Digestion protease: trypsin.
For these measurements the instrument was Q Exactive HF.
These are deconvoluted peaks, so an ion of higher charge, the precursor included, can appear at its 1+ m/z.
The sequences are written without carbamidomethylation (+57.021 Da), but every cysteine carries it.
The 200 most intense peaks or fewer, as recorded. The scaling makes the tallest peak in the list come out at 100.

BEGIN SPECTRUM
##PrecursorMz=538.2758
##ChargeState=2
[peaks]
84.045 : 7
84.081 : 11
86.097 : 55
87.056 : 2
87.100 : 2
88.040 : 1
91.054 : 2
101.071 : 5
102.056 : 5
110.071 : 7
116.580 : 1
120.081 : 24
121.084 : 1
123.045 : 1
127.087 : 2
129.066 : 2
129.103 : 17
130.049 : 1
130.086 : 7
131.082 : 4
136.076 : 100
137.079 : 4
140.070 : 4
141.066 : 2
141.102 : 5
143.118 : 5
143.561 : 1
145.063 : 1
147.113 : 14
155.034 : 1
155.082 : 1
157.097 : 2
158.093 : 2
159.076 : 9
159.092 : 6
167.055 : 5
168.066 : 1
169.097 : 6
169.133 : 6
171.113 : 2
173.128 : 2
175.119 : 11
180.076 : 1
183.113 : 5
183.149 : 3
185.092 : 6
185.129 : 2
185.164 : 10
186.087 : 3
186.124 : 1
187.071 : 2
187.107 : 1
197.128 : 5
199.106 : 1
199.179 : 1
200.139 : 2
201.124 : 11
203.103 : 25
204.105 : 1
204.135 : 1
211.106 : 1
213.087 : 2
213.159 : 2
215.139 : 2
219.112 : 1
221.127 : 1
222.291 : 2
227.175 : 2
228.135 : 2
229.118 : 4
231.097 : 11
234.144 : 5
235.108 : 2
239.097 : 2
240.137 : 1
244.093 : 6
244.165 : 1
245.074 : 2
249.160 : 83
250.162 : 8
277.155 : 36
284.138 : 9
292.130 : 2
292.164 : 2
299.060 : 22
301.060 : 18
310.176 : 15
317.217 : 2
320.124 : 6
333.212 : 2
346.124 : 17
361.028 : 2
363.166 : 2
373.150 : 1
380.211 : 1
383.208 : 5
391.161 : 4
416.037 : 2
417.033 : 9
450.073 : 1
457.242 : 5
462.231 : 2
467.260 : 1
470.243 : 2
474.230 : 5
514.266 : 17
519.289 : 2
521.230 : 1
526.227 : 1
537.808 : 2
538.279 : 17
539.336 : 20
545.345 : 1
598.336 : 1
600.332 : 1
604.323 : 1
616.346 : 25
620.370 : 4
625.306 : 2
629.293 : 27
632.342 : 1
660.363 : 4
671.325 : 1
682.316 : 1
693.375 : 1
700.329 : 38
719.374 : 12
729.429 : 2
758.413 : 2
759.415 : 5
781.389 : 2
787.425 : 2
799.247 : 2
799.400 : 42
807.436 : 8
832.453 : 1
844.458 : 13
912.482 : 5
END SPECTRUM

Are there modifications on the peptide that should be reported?
Yes. What should be reported: deamidation on N5.

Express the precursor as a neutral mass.
Take the m/z, subtract 1.00728, multiply what remains by 2, and you get 1074.537 Da.

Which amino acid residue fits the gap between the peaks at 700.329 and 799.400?
Peak-to-peak difference 99.071; matches valine (V), residue mass 99.068.

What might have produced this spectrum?
YLVAN(+0.98)GFYK
Estimated probability: 0.99

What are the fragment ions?
136.076 imm. Y, 249.160 a2, 86.097 imm. L/I, 799.400 y7, 700.329 y6, 277.155 b2, 629.293 y5, 120.081 imm. F, 514.266 y4, 129.103 y1-H2O, 538.279 p^2, 310.176 y2, 147.113 y1, 84.081 imm. K-NH3, 185.164 internal LV-CO, 159.076 internal AN(+0.98)-CO, 250.162 a2 M+1, 130.086 y1-NH3, 244.093 internal AN(+0.98)G, 320.124 internal N(+0.98)GF, 457.242 y3, 143.118 internal VA-CO, 912.482 y8, 137.079 imm. Y M+1, 391.161 internal AN(+0.98)GF, 213.159 internal LV, 292.164 y2-H2O, 171.113 internal VA, 187.071 internal AN(+0.98), 87.100 imm. L/I M+1, 121.084 imm. F M+1

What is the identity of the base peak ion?
The ion observed at m/z 136.076 is imm. Y. It represents the immonium ion of tyrosine.

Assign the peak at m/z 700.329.
The signal at m/z 700.329 corresponds to y6, namely the last 6 residues (ANGFYK), charge 1+.

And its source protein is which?
Dolichyl-diphosphooligosaccharide--protein glycosyltransferase subunit STT3 (SMACR_04366, A0A8S8ZYB5), residues 63 to 71.